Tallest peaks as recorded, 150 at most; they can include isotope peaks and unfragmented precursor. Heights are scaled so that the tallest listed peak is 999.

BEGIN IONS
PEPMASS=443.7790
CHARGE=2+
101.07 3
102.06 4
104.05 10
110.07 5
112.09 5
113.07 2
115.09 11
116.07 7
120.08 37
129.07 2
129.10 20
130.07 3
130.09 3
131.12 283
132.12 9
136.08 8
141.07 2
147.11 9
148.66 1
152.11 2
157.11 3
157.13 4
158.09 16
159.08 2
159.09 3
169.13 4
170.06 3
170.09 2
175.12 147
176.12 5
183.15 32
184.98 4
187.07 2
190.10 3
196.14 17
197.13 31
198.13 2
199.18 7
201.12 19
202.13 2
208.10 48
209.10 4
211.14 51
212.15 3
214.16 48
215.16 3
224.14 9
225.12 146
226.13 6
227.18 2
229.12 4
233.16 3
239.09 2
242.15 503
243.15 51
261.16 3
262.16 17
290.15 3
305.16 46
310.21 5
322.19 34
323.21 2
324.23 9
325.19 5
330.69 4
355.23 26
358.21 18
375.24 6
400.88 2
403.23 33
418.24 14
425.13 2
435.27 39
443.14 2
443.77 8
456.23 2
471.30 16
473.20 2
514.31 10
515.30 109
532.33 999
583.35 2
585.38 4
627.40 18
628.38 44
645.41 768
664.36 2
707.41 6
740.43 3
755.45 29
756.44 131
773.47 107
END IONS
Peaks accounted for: 101.07: imm(Q), 112.09: imm(R-NH3), 120.08: imm(F), 157.11: y1-H2O, 158.09: y1-NH3, 175.12: y1, 176.12: y1 M+1, 183.15: int(LP-CO), 211.14: int(LP), 212.15: int(LP) M+1, 214.16: a2, 215.16: a2 M+1, 224.14: b2-H2O, 225.12: b2-NH3, 226.13: b2-NH3 M+1, 233.16: int(LF-CO), 242.15: b2, 243.15: b2 M+1, 261.16: int(LF), 305.16: y2-NH3, 322.19: y2, 323.21: y5^2+, 324.23: int(LPL), 355.23: b3, 358.21: int(PLF), 418.24: y3-NH3, 435.27: y3, 471.30: int(LPLF), 514.31: y4-H2O, 515.30: y4-NH3, 532.33: y4, 628.38: y5-NH3, 645.41: y5, 756.44: y6-NH3, 773.47: y6
Plausible peptides:
1. LQLPLFR (prob. 99%)
Modifications: none
Chemical formula: C43H71N11O9
Calculated monoisotopic mass: 885.5436 Da
Mass error: -0.2 ppm
Cleavages seen: 6 of 6
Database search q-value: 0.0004
Protein: Small GTPase, putative (Tb10.6k15.1990, Q38AB6)
Protein positions: 145-151
Organism: Trypanosoma brucei
Residues the ladder does not order: none

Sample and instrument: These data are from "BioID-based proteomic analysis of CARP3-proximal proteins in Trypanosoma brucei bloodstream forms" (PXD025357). The sample material stems from Trypanosoma brucei. Sample details: material: cells; time: bloodstream form. Protease: trypsin. Tandem mass spectra were obtained on Q Exactive. These are deconvoluted peaks, so an ion of higher charge, the precursor included, can appear at its 1+ m/z.